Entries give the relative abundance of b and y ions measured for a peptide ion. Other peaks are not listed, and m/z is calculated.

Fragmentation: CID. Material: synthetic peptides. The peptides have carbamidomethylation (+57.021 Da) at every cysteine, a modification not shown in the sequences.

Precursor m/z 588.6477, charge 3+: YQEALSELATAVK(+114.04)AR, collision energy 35
175.12 | 4 y1
244.65 | 2 y3(2+)
246.16 | 19 y2
292.13 | 49 b2
294.18 | 8 y4(2+)
329.70 | 10 y5(2+)
380.23 | 18 y6(2+)
415.75 | 10 y7(2+)
421.17 | 15 b3
472.29 | 6 y8(2+)
488.29 | 57 y3
492.21 | 9 b4
536.81 | 9 y9(2+)
580.33 | 19 y10(2+)
605.29 | 25 b5
636.87 | 10 y11(2+)
658.40 | 38 y5
672.39 | 39 y12(2+)
692.33 | 5 b6
736.91 | 100 y13(2+)
759.45 | 53 y6
795.41 | 4 b14(2+)
800.94 | 7 y14(2+)
821.37 | 20 b7
830.48 | 16 y7
934.45 | 11 b8
943.57 | 3 y8
1005.49 | 8 b9
1072.61 | 1 y9
1106.54 | 2 b10
1159.64 | 4 y10
1177.57 | 3 b11
1276.64 | 2 b12

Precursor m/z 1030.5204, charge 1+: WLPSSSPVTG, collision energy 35
373.21 | 5 y4
460.24 | 3 y5
484.26 | 2 b4
547.27 | 1 y6
658.32 | 9 b6
731.36 | 100 y8
844.44 | 2 y9
854.44 | 9 b8
955.49 | 9 b9

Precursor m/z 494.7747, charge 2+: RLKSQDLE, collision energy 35
148.06 | 6 y1
243.16 | 2 b4(2+)
261.14 | 20 y2
270.19 | 14 b2
307.19 | 4 b5(2+)
360.18 | 4 y6(2+)
364.71 | 22 b6(2+)
376.17 | 4 y3
398.29 | 32 b3
416.72 | 24 y7(2+)
421.25 | 100 b7(2+)
485.32 | 9 b4
504.23 | 2 y4
591.26 | 12 y5
613.38 | 22 b5
719.36 | 1 y6
728.40 | 36 b6
832.44 | 2 y7
841.49 | 12 b7

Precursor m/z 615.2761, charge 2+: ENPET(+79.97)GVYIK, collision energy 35
244.09 | 7 b2
260.20 | 8 y2
341.15 | 1 b3
423.26 | 50 y3
445.21 | 9 y7(2+)
470.19 | 4 b4
493.73 | 100 y8(2+)
522.33 | 12 y4
550.75 | 7 y9(2+)
579.35 | 18 y5
708.22 | 2 b6
760.36 | 8 y6
807.29 | 4 b7
889.41 | 2 y7
970.36 | 7 b8
986.46 | 25 y8
1083.44 | 3 b9
1100.50 | 2 y9

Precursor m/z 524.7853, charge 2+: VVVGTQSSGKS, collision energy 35
199.14 | 32 b2
234.14 | 1 y2
291.17 | 4 y3
298.21 | 12 b3
355.23 | 3 b4
378.20 | 5 y4
425.72 | 47 y9(2+)
456.28 | 6 b5
465.23 | 10 y5
472.26 | 48 b10(2+)
475.25 | 3 y10(2+)
584.34 | 11 b6
593.29 | 6 y6
671.37 | 5 b7
694.34 | 10 y7
751.36 | 47 y8
758.40 | 5 b8
815.43 | 8 b9
850.43 | 100 y9
943.52 | 3 b10
949.49 | 2 y10

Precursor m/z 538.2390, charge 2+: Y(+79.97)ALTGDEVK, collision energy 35
246.18 | 4 y2
315.07 | 30 b2
375.22 | 4 y3
381.21 | 1 y7(2+)
428.16 | 24 b3
490.25 | 4 y4
529.21 | 100 b4
547.27 | 43 y5
586.23 | 1 b5
648.32 | 75 y6
701.25 | 2 b6
761.40 | 40 y7
830.30 | 3 b7
832.44 | 2 y8
929.37 | 11 b8

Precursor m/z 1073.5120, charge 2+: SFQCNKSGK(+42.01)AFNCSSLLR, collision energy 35
363.17 | 2 b3
401.29 | 6 y3
488.32 | 7 y4
523.20 | 5 b4
534.27 | 2 y9(2+)
540.25 | 1 b9(2+)
575.35 | 11 y5
575.77 | 5 b10(2+)
619.32 | 3 y10(2+)
637.24 | 5 b5
691.35 | 2 y12(2+)
706.32 | 3 b12(2+)
735.38 | 13 y6
755.40 | 13 y13(2+)
765.33 | 9 b6
786.34 | 3 b13(2+)
812.42 | 10 y14(2+)
849.42 | 38 y7
852.37 | 14 b7
873.37 | 5 b15(2+)
892.43 | 23 y15(2+)
909.39 | 9 b8
956.46 | 24 y16(2+)
986.46 | 5 b17(2+)
996.49 | 40 y8
1067.53 | 37 y9
1150.53 | 11 b10
1237.64 | 10 y10
1294.66 | 58 y11
1297.60 | 7 b11
1381.69 | 100 y12
1411.64 | 9 b12
1509.78 | 13 y13
1571.67 | 2 b13
1623.83 | 7 y14
1658.70 | 1 b14
1783.86 | 3 y15
1971.91 | 5 b17

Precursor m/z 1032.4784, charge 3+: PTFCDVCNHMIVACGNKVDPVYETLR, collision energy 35
389.25 | 3 y3
439.24 | 1 y7(2+)
506.21 | 2 b4
518.29 | 2 y4
566.22 | 5 b9(2+)
610.34 | 2 y10(2+)
621.23 | 11 b5
631.74 | 3 b10(2+)
667.36 | 2 y11(2+)
681.36 | 4 y5
688.28 | 3 b11(2+)
695.87 | 1 y12(2+)
720.30 | 3 b6
737.82 | 6 b12(2+)
773.34 | 2 b13(2+)
775.89 | 6 y13(2+)
780.43 | 1 y6
811.40 | 11 y14(2+)
853.35 | 4 b14(2+)
860.94 | 12 y15(2+)
877.48 | 100 y7
880.33 | 4 b7
881.86 | 3 b15(2+)
917.48 | 9 y16(2+)
938.88 | 2 b16(2+)
983.00 | 9 y17(2+)
992.50 | 35 y8
994.38 | 17 b8
1002.93 | 26 b17(2+)
1051.53 | 7 y18(2+)
1052.47 | 11 b18(2+)
1091.57 | 26 y9
1108.55 | 8 y19(2+)
1109.98 | 60 b19(2+)
1131.43 | 6 b9
1188.57 | 41 y20(2+)
1208.04 | 1 b21(2+)
1219.67 | 7 y10
1238.10 | 27 y21(2+)
1262.48 | 7 b10
1289.57 | 3 b22(2+)
1295.61 | 23 y22(2+)
1333.71 | 4 y11
1354.09 | 5 b23(2+)
1375.56 | 32 b11
1390.73 | 8 y12
1404.62 | 1 b24(2+)
1449.16 | 13 y24(2+)
1461.16 | 3 b25(2+)
1474.63 | 13 b12
1499.69 | 7 y25(2+)
1545.66 | 8 b13
1550.76 | 5 y13
1621.80 | 5 y14
1705.70 | 3 b14
1720.87 | 2 y15
1762.72 | 1 b15

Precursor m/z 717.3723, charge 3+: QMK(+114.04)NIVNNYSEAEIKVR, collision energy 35
258.19 | 3 y4(2+)
260.11 | 2 b2
274.19 | 8 y2
322.71 | 3 y5(2+)
358.23 | 9 y6(2+)
402.28 | 11 y3
414.72 | 2 b6(2+)
422.75 | 3 y7(2+)
466.26 | 9 y8(2+)
471.74 | 8 b7(2+)
502.24 | 33 b3
515.37 | 21 y4
528.77 | 6 b8(2+)
547.80 | 30 y9(2+)
604.82 | 19 y10(2+)
610.30 | 6 b9(2+)
616.29 | 15 b4
644.41 | 23 y5
653.81 | 17 b10(2+)
661.84 | 47 y11(2+)
711.37 | 44 y12(2+)
715.45 | 3 y6
718.34 | 1 b11(2+)
729.37 | 2 b5
767.91 | 33 y13(2+)
818.38 | 7 b13(2+)
824.94 | 100 y14(2+)
828.44 | 5 b6
844.49 | 12 y7
874.92 | 11 b14(2+)
931.52 | 17 y8
942.48 | 3 b7
946.01 | 10 y15(2+)
988.50 | 7 b16(2+)
1011.53 | 4 y16(2+)
1056.53 | 1 b8
1094.58 | 3 y9
1208.63 | 2 y10
1306.62 | 2 b10
1322.67 | 2 y11

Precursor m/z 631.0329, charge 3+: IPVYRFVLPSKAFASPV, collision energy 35
211.14 | 2 b2
215.14 | 26 y2
302.17 | 5 y3
310.21 | 2 b3
360.21 | 1 y7(2+)
373.21 | 2 y4
388.73 | 2 b6(2+)
438.26 | 22 b7(2+)
452.25 | 43 y9(2+)
473.28 | 1 b4
494.80 | 16 b8(2+)
508.79 | 9 y10(2+)
520.28 | 2 y5
543.33 | 4 b9(2+)
558.33 | 10 y11(2+)
591.31 | 3 y6
686.41 | 2 b12(2+)
709.91 | 2 y13(2+)
719.41 | 3 y7
759.95 | 8 b13(2+)
776.45 | 2 b6
791.44 | 16 y14(2+)
795.46 | 14 b14(2+)
806.44 | 7 y8
838.98 | 100 b15(2+)
840.98 | 57 y15(2+)
875.51 | 47 b7
887.51 | 20 b16(2+)
889.50 | 56 y16(2+)
903.49 | 50 y9
988.60 | 58 b8
1016.58 | 6 y10

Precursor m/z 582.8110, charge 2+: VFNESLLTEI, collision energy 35
247.14 | 3 b2
261.14 | 20 y2
362.19 | 74 y3
475.28 | 94 y4
490.23 | 17 b4
577.26 | 6 b5
588.36 | 3 y5
675.39 | 11 y6
690.35 | 91 b6
803.43 | 100 b7
804.43 | 29 y7
904.48 | 29 b8
918.48 | 9 y8
1033.52 | 66 b9